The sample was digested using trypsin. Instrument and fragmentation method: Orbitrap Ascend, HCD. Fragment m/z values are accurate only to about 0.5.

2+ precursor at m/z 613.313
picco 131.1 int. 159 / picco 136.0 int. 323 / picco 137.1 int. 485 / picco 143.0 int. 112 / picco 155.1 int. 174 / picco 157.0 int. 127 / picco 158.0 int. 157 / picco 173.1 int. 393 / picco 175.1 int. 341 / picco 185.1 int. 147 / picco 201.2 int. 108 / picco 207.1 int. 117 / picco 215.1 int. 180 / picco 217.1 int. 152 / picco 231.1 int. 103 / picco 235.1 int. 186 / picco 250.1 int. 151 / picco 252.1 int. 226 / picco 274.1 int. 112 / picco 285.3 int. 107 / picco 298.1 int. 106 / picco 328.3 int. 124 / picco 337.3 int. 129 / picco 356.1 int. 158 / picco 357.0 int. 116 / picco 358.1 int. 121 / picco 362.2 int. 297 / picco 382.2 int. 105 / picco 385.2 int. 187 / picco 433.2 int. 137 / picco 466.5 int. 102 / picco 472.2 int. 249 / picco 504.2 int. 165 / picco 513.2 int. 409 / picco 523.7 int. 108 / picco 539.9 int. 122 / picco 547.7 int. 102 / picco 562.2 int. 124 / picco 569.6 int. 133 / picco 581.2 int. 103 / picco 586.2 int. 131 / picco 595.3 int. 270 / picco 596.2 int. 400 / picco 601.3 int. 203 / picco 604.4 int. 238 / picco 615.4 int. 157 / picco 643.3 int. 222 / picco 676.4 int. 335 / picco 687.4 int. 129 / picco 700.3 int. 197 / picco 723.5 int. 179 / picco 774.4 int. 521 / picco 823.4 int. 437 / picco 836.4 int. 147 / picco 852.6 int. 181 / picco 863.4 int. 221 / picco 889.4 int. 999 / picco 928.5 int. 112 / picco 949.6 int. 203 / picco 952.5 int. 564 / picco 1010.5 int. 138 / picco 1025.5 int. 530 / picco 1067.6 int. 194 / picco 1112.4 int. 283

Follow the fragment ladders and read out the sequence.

The precursor at m/z 613.313, charge 2+, has a neutral mass of 1224.611 Da.

y ladder, read from the C-terminal end, beginning with water plus a proton (19.018):
y(n) 185.1: +166.1 = a gap, not read here
y(n) 298.1: +113.0 = L/I
y(n) 385.2: +87.1 = S
y(n) 643.3: +258.1 = a gap consistent with E + E
y(n) 774.4: +131.1 = M
y(n) 889.4: +115.0 = D
y(n) 1025.5: +136.1 = a gap, not read here
Final y -> MH+: 200.1 = tentatively A + E, or L/I + S, or T + V, order unknown

For the b series, read from the N-terminus and start from a proton (1.007):
b2 201.2: +200.2 = tentatively A + E, or L/I + S, or T + V, order unknown
b(n) 337.3: +136.1 = a gap, not read here
b(n) 928.5: +591.2 = a gap, not read here
From the last b ion up to MH+ less water: 279.1 = a gap, not read here

So far the sequence reads [200.2][136.1]DM[258.1]SL[166.1], with masses in place of the unread parts. L is written for L/I.

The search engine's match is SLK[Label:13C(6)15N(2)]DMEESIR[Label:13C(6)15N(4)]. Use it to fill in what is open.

SL weighs 200.116, for the gap of 200.2.
K[Label:13C(6)15N(2)] weighs 136.109, for the gap of 136.1.
EE weighs 258.085, for the gap of 258.1.
R[Label:13C(6)15N(4)] weighs 166.109, for the gap of 166.1.
Total: 1224.614 Da calculated, 1224.611 Da from the precursor.

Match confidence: almost certain
Peak annotations:
m/z 185.1: y1
m/z 298.1: y2
m/z 385.2: y3
m/z 643.3: y5
m/z 774.4: y6
m/z 889.4: y7
m/z 1025.5: y8
m/z 513.2: y8^2
m/z 201.2: b2
m/z 337.3: b3
m/z 928.5: b8
m/z 823.4: b7-H2O
m/z 173.1: a2
m/z 604.4: p-H2O^2